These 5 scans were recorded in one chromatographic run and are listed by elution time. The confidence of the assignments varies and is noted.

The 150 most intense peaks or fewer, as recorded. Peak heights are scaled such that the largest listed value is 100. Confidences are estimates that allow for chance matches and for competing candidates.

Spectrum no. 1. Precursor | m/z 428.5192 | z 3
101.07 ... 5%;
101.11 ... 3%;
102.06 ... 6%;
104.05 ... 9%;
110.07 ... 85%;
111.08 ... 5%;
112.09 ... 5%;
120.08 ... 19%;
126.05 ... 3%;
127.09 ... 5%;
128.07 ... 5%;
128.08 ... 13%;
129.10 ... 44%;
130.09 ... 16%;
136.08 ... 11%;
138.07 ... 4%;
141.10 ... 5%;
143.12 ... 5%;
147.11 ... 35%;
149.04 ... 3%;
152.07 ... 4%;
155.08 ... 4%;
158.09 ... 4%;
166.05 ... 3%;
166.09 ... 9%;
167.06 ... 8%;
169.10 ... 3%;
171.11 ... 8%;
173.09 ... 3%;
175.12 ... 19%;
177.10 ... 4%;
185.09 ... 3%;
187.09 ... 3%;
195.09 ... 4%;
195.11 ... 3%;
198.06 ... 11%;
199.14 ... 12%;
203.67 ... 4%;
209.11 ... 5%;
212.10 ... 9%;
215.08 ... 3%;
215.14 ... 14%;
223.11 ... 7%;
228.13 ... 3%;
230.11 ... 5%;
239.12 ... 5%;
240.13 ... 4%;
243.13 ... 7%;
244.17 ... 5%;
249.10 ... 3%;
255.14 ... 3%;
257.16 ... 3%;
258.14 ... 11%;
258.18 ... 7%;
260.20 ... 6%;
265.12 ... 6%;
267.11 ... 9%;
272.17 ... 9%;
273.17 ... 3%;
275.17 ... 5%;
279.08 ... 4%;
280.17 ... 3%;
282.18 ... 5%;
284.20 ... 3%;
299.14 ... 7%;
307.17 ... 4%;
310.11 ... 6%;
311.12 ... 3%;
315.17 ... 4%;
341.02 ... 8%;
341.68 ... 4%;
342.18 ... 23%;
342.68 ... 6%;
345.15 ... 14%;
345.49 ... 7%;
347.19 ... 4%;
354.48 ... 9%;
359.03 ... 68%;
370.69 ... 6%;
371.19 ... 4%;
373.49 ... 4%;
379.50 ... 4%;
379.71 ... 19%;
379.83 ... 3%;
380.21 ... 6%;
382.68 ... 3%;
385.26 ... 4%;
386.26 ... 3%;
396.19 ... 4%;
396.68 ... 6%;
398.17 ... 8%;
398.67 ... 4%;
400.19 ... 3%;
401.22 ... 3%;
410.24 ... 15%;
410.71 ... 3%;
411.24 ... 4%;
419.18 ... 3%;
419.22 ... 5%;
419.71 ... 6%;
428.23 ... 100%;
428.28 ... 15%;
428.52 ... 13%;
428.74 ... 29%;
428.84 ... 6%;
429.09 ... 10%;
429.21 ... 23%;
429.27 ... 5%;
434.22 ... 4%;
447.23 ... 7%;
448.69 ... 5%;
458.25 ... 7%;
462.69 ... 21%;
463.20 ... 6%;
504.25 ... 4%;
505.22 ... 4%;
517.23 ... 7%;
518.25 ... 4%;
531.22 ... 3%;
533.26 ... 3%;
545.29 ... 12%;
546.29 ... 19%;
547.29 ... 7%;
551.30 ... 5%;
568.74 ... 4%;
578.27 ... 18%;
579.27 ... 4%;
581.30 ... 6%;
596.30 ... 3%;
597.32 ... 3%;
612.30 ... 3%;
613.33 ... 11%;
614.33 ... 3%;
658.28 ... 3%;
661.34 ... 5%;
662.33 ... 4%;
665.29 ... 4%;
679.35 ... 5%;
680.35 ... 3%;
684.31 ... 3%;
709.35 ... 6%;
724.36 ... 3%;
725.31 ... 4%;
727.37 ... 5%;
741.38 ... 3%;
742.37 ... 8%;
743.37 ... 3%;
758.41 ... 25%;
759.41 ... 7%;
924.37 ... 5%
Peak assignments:
y1	166.09
y2	223.11
b2	267.11
b6^2+	398.17
b7	924.37
b7^2+	462.69
b8^2+	531.22
b2-18	249.10
a2	239.12
parent^3+	428.52
immonium Q	101.07
immonium E	102.06
immonium H	110.07
immonium R-17	112.09
immonium F	120.08
immonium H M+1	111.08
b6^2+ M+1	398.67
b7^2+ M+1	463.20
Best match: HEERQDEHGF
P(correct): 50%

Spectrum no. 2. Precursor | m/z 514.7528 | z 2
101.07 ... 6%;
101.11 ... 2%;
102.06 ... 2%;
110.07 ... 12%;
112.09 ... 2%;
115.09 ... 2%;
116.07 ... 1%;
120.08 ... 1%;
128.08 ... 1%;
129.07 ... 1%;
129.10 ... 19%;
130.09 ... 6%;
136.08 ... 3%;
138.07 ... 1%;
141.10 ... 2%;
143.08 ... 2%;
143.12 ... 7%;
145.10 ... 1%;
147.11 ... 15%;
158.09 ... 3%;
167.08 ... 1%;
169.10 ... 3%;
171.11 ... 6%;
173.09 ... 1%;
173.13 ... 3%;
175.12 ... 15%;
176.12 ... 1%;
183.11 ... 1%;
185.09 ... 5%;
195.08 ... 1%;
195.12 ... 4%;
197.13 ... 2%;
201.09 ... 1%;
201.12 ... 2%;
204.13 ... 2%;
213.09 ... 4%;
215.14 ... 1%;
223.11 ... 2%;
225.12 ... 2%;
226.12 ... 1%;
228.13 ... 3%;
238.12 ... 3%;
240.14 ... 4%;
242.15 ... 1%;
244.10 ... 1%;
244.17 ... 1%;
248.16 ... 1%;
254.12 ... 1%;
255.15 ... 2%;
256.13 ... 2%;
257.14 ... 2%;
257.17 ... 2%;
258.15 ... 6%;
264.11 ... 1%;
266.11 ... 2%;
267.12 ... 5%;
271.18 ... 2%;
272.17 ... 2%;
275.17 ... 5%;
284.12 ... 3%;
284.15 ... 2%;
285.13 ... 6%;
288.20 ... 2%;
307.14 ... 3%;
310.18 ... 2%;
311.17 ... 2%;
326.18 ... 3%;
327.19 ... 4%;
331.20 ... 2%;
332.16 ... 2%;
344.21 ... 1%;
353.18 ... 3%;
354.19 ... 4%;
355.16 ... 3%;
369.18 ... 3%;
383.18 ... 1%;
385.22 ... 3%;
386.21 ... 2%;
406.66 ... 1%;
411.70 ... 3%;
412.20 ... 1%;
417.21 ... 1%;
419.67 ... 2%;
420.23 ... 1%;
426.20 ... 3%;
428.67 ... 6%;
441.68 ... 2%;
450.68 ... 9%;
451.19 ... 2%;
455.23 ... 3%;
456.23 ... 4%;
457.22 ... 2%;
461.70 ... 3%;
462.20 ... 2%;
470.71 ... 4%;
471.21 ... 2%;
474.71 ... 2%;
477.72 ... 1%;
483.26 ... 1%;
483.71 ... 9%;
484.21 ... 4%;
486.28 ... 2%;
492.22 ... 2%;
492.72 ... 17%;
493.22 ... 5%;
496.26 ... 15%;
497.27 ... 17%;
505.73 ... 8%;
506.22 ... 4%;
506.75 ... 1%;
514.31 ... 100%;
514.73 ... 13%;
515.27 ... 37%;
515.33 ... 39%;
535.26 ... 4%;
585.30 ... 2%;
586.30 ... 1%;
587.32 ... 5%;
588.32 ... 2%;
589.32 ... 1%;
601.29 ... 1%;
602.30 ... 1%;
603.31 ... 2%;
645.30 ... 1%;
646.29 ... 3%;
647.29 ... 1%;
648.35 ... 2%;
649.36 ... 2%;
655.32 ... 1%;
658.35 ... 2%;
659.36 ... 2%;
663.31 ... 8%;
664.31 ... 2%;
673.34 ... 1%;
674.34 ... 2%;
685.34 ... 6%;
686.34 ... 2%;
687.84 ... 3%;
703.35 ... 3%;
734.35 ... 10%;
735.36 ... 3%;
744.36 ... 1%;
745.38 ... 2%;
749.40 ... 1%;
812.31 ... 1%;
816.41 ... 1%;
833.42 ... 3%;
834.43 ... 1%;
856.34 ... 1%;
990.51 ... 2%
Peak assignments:
y1	147.11
y6	603.31
y7	674.34
y8	745.38
y9	816.41
b2	213.09
b3	284.12
b4	355.16
b5	426.20
y1-18	129.10
y1-17	130.09
y6-18	585.30
b2-18	195.08
b3-18	266.11
a2	185.09
a3	256.13
immonium K	101.11
Best match: DPAAAP(ox)ATGNK
P(correct): 35%

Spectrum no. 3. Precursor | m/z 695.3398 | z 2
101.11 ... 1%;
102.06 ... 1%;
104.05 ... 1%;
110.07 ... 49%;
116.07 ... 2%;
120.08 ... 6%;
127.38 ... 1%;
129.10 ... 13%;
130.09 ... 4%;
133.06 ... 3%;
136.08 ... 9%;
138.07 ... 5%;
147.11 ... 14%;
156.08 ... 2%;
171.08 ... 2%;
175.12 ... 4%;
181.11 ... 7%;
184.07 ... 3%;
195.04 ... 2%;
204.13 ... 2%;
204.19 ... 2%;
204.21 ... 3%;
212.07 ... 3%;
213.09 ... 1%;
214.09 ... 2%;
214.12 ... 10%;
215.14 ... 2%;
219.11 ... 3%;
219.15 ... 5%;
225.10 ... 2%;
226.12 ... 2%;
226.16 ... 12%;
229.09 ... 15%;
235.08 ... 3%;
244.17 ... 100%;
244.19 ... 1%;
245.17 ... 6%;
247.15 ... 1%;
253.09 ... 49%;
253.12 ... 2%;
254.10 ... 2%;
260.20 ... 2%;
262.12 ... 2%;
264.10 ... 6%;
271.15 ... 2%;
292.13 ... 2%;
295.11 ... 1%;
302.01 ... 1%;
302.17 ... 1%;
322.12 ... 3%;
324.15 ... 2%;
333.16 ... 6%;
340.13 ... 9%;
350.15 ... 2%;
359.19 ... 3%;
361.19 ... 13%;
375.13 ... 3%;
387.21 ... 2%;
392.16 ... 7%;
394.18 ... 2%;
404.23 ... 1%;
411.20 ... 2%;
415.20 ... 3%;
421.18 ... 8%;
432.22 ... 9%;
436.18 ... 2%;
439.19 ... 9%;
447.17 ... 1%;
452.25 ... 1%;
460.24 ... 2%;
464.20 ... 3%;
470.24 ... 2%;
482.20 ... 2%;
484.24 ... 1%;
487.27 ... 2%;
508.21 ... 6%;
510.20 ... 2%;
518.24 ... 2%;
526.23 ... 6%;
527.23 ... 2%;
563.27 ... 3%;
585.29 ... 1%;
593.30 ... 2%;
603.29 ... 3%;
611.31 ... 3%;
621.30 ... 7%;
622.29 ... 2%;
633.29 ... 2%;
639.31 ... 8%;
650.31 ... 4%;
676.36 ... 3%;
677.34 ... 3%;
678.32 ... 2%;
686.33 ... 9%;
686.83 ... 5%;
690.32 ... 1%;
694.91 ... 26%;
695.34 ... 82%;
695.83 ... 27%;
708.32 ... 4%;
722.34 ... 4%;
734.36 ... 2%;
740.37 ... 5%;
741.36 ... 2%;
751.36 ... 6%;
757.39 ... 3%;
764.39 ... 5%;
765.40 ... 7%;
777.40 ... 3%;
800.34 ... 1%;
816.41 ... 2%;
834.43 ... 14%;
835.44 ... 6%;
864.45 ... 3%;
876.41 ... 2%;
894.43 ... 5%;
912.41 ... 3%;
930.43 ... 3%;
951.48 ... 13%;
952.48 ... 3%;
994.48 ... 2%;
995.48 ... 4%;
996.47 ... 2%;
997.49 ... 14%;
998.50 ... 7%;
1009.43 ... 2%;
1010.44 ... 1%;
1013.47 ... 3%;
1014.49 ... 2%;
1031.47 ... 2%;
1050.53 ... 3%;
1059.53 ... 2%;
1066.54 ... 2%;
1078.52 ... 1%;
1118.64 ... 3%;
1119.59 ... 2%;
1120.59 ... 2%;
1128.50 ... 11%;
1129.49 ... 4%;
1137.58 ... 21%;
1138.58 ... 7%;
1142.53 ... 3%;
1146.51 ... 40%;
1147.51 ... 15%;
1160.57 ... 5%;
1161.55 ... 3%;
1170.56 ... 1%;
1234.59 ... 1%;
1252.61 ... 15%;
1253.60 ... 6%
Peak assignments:
y1	147.11
y2	244.17
y3	359.19
y4	460.24
y5	650.31
y6	751.36
y7	864.45
y8	951.48
y10	1137.58
y11	1252.61
b2	253.09
b3	340.13
b4	439.19
b5	526.23
b6	639.31
b8	930.43
b9	1031.47
b10	1146.51
b11^2+	622.29
y1-18	129.10
y1-17	130.09
y2-18	226.16
y5-17	633.29
y11-18	1234.59
b2-18	235.08
b3-18	322.12
b4-18	421.18
b5-18	508.21
b6-18	621.30
b7-18	722.34
b9-18	1013.47
b10-18	1128.50
a2	225.10
a4	411.20
a6	611.31
parent-18^2+	686.33
parent^2+	695.34
int DP	213.09
int LT	215.14
int TW(kyn)	292.13
int SLT	302.17
immonium K	101.11
immonium H	110.07
y2 M+1	245.17
b2 M+1	254.10
b5 M+1	527.23
parent-18^2+ M+1	686.83
y8 M+1	952.48
b10-18 M+1	1129.49
y10 M+1	1138.58
b10 M+1	1147.51
Best match: HDSVSLTW(kyn)TDPK
P(correct): 90%
Share of listed intensity explained: 61%
From protein: Titin (TTN, Q8WZ42)
Position in protein: 21116-21127
Species: Homo sapiens

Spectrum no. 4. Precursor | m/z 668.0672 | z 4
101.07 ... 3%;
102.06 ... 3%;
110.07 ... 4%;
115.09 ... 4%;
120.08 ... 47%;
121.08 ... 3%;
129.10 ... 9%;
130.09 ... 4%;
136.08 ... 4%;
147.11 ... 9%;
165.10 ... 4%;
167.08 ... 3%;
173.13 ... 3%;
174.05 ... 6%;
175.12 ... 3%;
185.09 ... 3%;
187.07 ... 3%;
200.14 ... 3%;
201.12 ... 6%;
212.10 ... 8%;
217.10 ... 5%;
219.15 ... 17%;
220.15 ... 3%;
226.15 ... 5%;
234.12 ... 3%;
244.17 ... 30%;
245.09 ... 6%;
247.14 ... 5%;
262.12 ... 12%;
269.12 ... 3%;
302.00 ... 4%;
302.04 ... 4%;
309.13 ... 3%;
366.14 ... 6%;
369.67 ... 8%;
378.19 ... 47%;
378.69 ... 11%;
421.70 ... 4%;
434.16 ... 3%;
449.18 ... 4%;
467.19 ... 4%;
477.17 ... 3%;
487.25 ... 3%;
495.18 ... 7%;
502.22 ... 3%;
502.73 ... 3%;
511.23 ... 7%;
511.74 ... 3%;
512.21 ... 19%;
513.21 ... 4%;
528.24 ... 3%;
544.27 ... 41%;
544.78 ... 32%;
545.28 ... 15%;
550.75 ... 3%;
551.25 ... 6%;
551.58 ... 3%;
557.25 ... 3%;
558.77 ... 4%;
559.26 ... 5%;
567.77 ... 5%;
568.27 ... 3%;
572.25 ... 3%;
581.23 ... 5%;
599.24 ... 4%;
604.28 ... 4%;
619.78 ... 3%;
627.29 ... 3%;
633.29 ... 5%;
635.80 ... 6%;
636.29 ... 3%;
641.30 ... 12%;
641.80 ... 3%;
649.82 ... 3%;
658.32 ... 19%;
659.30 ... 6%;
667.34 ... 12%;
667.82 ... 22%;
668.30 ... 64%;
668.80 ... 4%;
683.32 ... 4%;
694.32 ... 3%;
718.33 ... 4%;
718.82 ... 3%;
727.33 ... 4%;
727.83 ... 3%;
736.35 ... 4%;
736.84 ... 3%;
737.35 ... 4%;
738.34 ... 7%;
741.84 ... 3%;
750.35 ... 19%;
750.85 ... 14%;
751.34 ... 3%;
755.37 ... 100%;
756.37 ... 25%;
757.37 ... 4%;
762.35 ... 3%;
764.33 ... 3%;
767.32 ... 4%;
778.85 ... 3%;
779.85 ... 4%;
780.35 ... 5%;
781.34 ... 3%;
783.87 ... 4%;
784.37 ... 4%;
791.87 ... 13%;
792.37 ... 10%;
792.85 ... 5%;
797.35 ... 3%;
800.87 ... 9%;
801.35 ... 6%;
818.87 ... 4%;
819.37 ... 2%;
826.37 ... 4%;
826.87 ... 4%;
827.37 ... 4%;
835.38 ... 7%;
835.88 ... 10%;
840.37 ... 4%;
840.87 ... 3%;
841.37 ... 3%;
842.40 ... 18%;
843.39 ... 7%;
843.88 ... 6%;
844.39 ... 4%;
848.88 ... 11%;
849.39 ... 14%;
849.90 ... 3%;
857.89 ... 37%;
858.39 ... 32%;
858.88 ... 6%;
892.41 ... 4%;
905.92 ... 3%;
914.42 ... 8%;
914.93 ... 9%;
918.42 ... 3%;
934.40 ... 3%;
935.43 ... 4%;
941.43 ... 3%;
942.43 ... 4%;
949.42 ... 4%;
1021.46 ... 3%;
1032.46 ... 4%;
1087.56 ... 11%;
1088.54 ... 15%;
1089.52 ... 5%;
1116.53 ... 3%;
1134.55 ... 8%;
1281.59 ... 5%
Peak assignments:
y1	147.11
y2	244.17
y5	487.25
y6	544.27
y7	658.32
y8	755.37
y8^2+	378.19
y9	842.40
y9^2+	421.70
y22^3+	784.37
b2	262.12
b7	683.32
b10	1021.46
b10^2+	511.23
b11	1134.55
b11^2+	567.77
b12^2+	641.30
b13^2+	750.35
b14^2+	800.87
b15^2+	857.89
b15^3+	572.25
b16^2+	914.42
y1-18	129.10
y1-17	130.09
y2-18	226.15
y8-17	738.34
y8-17^2+	369.67
b2-17	245.09
b8-17	780.35
b10-18^2+	502.22
b10-17^2+	502.73
b11-18	1116.53
b11-18^2+	558.77
b11-17^2+	559.26
b13-17^2+	741.84
b14-18^2+	791.87
b15-18^2+	848.88
b15-17^2+	849.39
b16-17^2+	905.92
b17-17^2+	949.42
a2	234.12
int SP-18	167.08
int SI-28	173.13
int SP	185.09
int GE	187.07
int SI	201.12
int PN	212.10
int FW(diox)	366.14
int PNGGGE	512.21
int FW(diox)TN	581.23
immonium E	102.06
immonium H	110.07
immonium F	120.08
immonium F M+1	121.08
y8^2+ M+1	378.69
y6 M+1	545.28
b11^2+ M+1	568.27
b12^2+ M+1	641.80
b13^2+ M+1	750.85
y8 M+1	756.37
b14-18^2+ M+1	792.37
b15^2+ M+1	858.39
Best match: FNGGGHINHSIFW(diox)TNLSPNGGGEPK
P(correct): 90%
Share of listed intensity explained: 60%
From protein: Superoxide dismutase [Mn], mitochondrial (SOD2, P04179)
Position in protein: 90-114
Species: Homo sapiens

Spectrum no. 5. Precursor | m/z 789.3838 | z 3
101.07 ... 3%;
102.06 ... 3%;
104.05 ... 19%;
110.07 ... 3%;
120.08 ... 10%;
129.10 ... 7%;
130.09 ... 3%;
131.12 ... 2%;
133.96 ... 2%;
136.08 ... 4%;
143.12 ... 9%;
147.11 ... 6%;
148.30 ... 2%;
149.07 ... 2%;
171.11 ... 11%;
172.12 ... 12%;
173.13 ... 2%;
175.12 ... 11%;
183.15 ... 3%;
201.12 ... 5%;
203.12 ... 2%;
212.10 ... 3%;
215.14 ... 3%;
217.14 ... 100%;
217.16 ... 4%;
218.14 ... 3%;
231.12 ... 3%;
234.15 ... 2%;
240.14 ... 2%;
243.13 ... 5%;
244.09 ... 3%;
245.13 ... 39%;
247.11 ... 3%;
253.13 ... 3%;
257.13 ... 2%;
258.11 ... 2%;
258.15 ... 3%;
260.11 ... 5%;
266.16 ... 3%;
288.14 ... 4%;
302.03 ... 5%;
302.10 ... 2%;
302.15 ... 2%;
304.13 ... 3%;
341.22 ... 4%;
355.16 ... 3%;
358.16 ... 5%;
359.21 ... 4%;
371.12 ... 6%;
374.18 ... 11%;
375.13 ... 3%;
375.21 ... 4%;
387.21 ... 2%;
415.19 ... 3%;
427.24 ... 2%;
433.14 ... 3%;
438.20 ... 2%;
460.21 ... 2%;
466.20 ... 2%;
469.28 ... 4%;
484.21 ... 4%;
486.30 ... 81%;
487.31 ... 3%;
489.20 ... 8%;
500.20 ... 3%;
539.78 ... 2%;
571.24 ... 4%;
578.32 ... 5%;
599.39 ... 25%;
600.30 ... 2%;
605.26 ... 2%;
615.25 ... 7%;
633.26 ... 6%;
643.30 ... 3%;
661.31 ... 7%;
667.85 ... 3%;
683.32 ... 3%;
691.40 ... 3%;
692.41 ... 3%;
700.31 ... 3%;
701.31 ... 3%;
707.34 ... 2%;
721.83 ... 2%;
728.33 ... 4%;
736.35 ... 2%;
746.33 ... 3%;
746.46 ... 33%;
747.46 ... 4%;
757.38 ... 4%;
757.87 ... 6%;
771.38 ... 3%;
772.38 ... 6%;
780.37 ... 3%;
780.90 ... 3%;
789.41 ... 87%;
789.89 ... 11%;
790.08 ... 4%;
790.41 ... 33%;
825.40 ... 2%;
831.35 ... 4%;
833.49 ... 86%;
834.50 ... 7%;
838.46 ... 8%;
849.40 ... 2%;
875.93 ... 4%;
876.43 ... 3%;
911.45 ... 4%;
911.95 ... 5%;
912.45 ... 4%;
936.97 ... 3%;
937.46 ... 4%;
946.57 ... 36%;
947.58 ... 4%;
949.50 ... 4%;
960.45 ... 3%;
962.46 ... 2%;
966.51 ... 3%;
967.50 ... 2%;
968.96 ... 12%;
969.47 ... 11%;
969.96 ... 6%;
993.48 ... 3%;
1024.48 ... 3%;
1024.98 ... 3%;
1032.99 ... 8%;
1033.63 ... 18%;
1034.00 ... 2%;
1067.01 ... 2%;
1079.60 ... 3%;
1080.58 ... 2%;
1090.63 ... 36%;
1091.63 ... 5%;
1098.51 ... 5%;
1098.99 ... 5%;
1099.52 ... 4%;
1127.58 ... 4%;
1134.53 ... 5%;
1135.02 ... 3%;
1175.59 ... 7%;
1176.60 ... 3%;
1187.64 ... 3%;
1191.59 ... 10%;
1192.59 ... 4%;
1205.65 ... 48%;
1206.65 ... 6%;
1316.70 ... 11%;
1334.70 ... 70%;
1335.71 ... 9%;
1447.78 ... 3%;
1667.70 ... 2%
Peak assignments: no ion series assigned
Best match: none found

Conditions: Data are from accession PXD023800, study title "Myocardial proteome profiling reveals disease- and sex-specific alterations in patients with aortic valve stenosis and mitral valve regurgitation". Sample species: Homo sapiens. Sample conditions: run type: pooled QC; method: Q Exactive HF-X, label-free data-dependent acquisition, unfractionated. Peptides were produced with trypsin as the protease. Tandem mass spectra were obtained by HCD.